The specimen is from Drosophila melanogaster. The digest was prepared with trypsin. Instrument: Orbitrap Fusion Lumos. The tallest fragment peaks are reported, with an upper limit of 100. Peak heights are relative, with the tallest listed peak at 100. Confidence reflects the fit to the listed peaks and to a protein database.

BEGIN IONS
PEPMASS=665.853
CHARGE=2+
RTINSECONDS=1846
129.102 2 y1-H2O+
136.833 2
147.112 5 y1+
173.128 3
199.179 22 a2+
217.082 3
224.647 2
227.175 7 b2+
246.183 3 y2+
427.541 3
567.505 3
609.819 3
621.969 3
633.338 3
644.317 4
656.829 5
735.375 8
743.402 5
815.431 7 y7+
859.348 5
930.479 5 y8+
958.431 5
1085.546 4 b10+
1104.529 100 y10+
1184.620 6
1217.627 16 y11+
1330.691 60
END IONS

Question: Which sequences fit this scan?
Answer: LISSDGHEFVVK (99%)

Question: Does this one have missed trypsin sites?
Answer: It has none.

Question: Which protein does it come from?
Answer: Elongin-C (EloC, Q7JWD6), residues 26 to 37.

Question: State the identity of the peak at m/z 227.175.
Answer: Ion b2+ is the peak at m/z 227.175: the first 2 residues (LI), charge 1+.

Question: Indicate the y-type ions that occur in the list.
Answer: y1, y2, y7, y8, y10 and y11.